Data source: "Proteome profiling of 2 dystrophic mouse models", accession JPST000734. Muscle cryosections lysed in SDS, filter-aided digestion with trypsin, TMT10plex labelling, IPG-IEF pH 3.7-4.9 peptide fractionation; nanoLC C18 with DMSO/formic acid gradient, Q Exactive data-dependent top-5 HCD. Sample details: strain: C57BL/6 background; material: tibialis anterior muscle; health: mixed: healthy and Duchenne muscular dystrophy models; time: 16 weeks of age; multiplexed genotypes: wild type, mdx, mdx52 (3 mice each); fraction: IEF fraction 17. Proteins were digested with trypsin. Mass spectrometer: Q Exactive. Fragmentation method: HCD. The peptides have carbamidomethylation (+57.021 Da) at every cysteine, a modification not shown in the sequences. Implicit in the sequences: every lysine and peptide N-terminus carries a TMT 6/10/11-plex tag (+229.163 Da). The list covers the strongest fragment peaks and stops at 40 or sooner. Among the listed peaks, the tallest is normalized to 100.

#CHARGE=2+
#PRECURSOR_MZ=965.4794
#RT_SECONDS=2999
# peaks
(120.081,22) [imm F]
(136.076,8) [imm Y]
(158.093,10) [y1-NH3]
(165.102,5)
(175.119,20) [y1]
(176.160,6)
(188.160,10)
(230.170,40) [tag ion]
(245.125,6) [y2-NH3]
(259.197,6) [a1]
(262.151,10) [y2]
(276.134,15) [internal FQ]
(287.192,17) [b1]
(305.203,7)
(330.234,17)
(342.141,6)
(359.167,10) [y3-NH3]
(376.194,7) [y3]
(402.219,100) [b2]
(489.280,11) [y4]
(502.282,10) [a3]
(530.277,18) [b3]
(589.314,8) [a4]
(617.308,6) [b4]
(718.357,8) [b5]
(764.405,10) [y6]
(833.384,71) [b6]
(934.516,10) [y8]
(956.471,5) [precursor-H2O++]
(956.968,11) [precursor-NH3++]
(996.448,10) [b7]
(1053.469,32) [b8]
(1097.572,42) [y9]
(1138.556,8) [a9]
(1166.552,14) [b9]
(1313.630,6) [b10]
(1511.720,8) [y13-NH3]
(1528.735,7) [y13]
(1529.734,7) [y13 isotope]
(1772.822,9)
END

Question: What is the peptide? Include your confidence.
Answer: GDQSTDYGIFQINSR (confidence 0.99)

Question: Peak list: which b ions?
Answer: b1, b2, b3, b4, b5, b6, b7, b8, b9 and b10.

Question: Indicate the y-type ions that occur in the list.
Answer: y1, y2, y3, y4, y6, y8, y9 and y13.